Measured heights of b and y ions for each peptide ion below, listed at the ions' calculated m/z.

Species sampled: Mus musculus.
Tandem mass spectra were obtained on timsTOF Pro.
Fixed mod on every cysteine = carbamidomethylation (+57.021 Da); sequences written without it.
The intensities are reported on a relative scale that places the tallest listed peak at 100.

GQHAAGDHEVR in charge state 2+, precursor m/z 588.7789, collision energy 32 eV
MZ = 323.146 I = 71 assignment = b(3)
MZ = 394.183 I = 38 assignment = b(4)
MZ = 403.230 I = 76 assignment = y(3)
MZ = 465.220 I = 53 assignment = b(5)
MZ = 540.289 I = 46 assignment = y(4)
MZ = 637.269 I = 41 assignment = b(7)
MZ = 655.316 I = 39 assignment = y(5)
MZ = 712.337 I = 36 assignment = y(6)
MZ = 783.374 I = 59 assignment = y(7)
MZ = 854.411 I = 100 assignment = y(8)
MZ = 903.370 I = 49 assignment = b(9)
MZ = 991.470 I = 30 assignment = y(9)

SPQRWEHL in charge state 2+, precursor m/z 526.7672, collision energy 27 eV
MZ = 398.203 I = 17 assignment = y(3)
MZ = 469.252 I = 39 assignment = b(4)
MZ = 584.283 I = 17 assignment = y(4)
MZ = 655.331 I = 17 assignment = b(5)
MZ = 740.384 I = 23 assignment = y(5)
MZ = 784.374 I = 100 assignment = b(6)
MZ = 868.442 I = 34 assignment = y(6)
MZ = 921.433 I = 7 assignment = b(7)
MZ = 965.495 I = 11 assignment = y(7)

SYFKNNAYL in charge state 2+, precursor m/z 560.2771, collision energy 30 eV
MZ = 295.165 I = 52 assignment = y(2)
MZ = 366.202 I = 32 assignment = y(3)
MZ = 398.171 I = 47 assignment = b(3)
MZ = 526.266 I = 42 assignment = b(4)
MZ = 640.309 I = 25 assignment = b(5)
MZ = 722.383 I = 30 assignment = y(6)
MZ = 754.352 I = 45 assignment = b(6)
MZ = 825.389 I = 93 assignment = b(7)
MZ = 869.452 I = 100 assignment = y(7)
MZ = 988.452 I = 22 assignment = b(8)

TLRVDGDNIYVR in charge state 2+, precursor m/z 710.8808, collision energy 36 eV
MZ = 371.240 I = 51 assignment = b(3)
MZ = 437.251 I = 55 assignment = y(3)
MZ = 550.335 I = 66 assignment = y(4)
MZ = 585.336 I = 87 assignment = b(5)
MZ = 664.378 I = 100 assignment = y(5)
MZ = 757.384 I = 53 assignment = b(7)
MZ = 836.426 I = 92 assignment = y(7)
MZ = 871.427 I = 10 assignment = b(8)
MZ = 951.453 I = 59 assignment = y(8)
MZ = 1050.521 I = 19 assignment = y(9)

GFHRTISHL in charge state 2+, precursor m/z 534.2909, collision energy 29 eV
MZ = 342.156 I = 15 assignment = b(3)
MZ = 356.193 I = 43 assignment = y(3)
MZ = 469.277 I = 54 assignment = y(4)
MZ = 570.325 I = 17 assignment = y(5)
MZ = 599.305 I = 15 assignment = b(5)
MZ = 712.389 I = 40 assignment = b(6)
MZ = 726.426 I = 54 assignment = y(6)
MZ = 799.421 I = 100 assignment = b(7)
MZ = 863.485 I = 18 assignment = y(7)
MZ = 936.480 I = 27 assignment = b(8)

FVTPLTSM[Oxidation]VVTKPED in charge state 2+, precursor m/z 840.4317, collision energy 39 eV
MZ = 348.192 I = 68 assignment = b(3)
MZ = 360.140 I = 90 assignment = y(3)
MZ = 445.245 I = 49 assignment = b(4)
MZ = 488.235 I = 64 assignment = y(4)
MZ = 558.329 I = 63 assignment = b(5)
MZ = 589.283 I = 62 assignment = y(5)
MZ = 659.376 I = 100 assignment = b(6)
MZ = 688.351 I = 57 assignment = y(6)
MZ = 746.408 I = 33 assignment = b(7)
MZ = 787.420 I = 56 assignment = y(7)
MZ = 893.444 I = 45 assignment = b(8)
MZ = 934.455 I = 53 assignment = y(8)
MZ = 1021.487 I = 62 assignment = y(9)
MZ = 1091.581 I = 34 assignment = b(10)

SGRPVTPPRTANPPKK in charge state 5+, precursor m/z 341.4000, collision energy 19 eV
MZ = 301.162 I = 22 assignment = b(3)
MZ = 469.313 I = 78 assignment = y(4)
MZ = 497.283 I = 100 assignment = b(5)
MZ = 504.801 I = 79 assignment = y(9)++
MZ = 598.331 I = 32 assignment = b(6)
MZ = 603.851 I = 9 assignment = y(11)++